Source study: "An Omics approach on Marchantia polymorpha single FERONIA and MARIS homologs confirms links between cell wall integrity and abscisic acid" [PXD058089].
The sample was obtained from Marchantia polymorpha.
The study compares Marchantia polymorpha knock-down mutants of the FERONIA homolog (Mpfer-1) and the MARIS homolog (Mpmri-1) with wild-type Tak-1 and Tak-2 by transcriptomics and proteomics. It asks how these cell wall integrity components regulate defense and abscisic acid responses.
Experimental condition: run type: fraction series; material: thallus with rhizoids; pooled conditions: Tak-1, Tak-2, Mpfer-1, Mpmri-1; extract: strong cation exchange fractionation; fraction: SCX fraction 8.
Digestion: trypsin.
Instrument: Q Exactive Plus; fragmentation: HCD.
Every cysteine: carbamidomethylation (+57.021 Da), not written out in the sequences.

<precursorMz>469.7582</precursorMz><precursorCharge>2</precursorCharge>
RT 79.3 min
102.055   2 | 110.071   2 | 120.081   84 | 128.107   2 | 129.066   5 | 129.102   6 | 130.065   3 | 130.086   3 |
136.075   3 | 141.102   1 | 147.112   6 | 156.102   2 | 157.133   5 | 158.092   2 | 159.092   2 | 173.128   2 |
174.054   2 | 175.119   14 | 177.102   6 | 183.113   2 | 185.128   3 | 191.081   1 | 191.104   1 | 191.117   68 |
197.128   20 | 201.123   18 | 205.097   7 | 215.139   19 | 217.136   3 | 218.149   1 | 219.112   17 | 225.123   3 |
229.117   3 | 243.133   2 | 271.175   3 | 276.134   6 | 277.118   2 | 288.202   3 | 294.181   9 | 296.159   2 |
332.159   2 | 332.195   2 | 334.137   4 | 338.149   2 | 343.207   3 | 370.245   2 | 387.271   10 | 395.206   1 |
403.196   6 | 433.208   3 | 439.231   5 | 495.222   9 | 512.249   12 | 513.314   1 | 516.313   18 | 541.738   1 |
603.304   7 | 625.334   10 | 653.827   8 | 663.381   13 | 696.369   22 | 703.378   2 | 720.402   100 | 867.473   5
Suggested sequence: AFGFEVLR
Chance of being right: 99%
Other possibilities: none in contention
PTMs: none | Elemental formula: C45H67N11O11 | Monoisotopic mass: 937.5022 Da | Mass error: -0.3 ppm | Backbone bonds with an ion: 7 of 7 | Neutral mass: 937.502 Da | Residues whose order the peaks leave open: none
Assigned peaks: 102.06 E immonium, 120.08 F immonium, 158.09 y1-17, 175.12 y1, 177.10 int. FG-28, 191.12 a2, 201.12 int. EV-28, 205.10 int. FG, 219.11 b2, 229.12 int. EV, 271.18 y2-17, 276.13 b3, 277.12 int. FE, 288.20 y2, 332.20 y5(2+), 334.14 int. GFE, 370.25 y3-17, 387.27 y3, 433.21 int. GFEV, 516.31 y4, 663.38 y5, 703.38 y6-17, 720.40 y6, 867.47 y7